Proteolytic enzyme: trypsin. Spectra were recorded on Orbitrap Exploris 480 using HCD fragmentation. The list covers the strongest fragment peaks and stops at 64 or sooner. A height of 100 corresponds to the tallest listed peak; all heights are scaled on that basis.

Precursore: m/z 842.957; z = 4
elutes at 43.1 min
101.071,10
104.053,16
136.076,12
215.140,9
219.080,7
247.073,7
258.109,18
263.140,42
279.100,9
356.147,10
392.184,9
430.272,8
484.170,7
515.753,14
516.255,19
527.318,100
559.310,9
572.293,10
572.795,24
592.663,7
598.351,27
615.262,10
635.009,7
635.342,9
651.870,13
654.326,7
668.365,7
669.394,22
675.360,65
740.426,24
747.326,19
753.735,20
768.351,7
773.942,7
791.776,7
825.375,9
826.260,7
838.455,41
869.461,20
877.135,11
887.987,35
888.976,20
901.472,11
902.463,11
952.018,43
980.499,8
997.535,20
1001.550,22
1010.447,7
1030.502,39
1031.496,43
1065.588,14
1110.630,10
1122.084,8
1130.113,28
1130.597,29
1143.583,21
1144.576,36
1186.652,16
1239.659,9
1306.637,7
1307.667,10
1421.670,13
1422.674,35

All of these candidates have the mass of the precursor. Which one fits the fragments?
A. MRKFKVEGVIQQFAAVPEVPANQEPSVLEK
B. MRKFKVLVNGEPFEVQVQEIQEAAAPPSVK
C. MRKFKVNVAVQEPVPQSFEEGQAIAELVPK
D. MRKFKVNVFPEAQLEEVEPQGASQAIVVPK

MRKFKVLVNGEPFEVQVQEIQEAAAPPSVK, labeled B. Matching b and y ions: 0 for A, 22 for B, 0 for C and 0 for D.

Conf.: 0.99
Fragment ions:
  430.272 y_4
  527.318 y_5
  598.351 y_6
  669.394 y_7
  740.426 y_8
  869.461 y_9
  997.535 y_10
  1110.630 y_11
  1239.659 y_12
  651.870 b_11(2+)
  773.942 b_13(2+)
  838.455 b_14(2+)
  559.310 b_14(3+)
  887.987 b_15(2+)
  952.018 b_16(2+)
  635.009 b_16(3+)
  1001.550 b_17(2+)
  1065.588 b_18(2+)
  1130.113 b_19(2+)
  753.735 b_19(3+)
  1186.652 b_20(2+)
  877.135 b_22(3+)
  980.499 y_10-NH3
  675.360 y_13-H2O(2+)
  258.109 internal QE
  101.071 immonium Q
  104.053 immonium M
  635.342 b_16(3+) M+1